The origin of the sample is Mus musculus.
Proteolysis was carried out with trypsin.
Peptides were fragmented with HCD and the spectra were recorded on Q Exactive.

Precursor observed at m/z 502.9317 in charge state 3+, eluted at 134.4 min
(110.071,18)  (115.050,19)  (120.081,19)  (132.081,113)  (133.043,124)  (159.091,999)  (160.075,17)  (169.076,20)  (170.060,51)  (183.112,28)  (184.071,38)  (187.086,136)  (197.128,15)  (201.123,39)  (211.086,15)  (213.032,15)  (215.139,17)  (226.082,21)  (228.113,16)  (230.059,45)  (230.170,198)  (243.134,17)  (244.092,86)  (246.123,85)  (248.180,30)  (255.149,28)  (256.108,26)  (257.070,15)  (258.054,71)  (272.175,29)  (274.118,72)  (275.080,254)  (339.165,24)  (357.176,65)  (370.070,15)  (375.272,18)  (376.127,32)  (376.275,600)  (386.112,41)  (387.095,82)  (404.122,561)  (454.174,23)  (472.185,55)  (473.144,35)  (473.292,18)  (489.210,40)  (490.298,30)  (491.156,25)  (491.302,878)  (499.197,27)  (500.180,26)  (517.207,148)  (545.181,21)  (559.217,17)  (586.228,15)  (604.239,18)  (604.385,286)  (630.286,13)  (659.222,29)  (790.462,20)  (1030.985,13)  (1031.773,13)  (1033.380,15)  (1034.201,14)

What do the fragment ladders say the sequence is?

The neutral mass is 1505.773 Da for the 3+ precursor at m/z 502.9317.

y series from the C-terminal end, starting value H2O + H+ (19.018):
y1 376.275: +357.257 = K(+229.16)
y2 491.302: +115.027 = D
y3 604.385: +113.083 = L/I
y4 790.462: +186.077 = W
Going from the last y ion to the whole peptide (MH+): 716.32 = a gap that this step does not resolve

b fragments, read from the N-terminus, starting with one proton (1.007):
b2 275.080: +274.073 = a gap (could be C(+57.02) + N, in either order)
b3 404.122: +129.042 = E
b4 517.207: +113.085 = L/I
b5 630.286: +113.079 = L/I

The complement of y 790.462 lies 87.04 from b 630.286: S

Sequence with mass gaps: [274.073]ELLSWLDK[TMT6plex]. L is written for L/I.

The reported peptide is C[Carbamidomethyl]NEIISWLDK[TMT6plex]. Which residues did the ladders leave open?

C[Carbamidomethyl]N accounts for the 274.073 gap (calc. 274.074).
Whole peptide: calculated 1505.775 Da, measured 1505.773.

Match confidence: 0.99
Identified fragments:
ion	m/z
a1	133.043
Imm-W	159.091
internal IS-H2O	183.112
internal IS	201.123
internal EI-CO	215.139
internal NE-H2O	226.082
cleaved tag	230.170
internal EI	243.134
internal NE	244.092
internal SW-CO	246.123
internal SW-H2O	256.108
b2-H2O	257.070
b2-NH3	258.054
internal SW	274.118
b2	275.080
internal NEI-H2O	339.165
internal NEI	357.176
a3	376.127
y1	376.275
b3-H2O	386.112
b3-NH3	387.095
b3	404.122
y2-H2O	473.292
a4	489.210
y2	491.302
b4-H2O	499.197
b4-NH3	500.180
b4	517.207
y3	604.385
b5	630.286
y4	790.462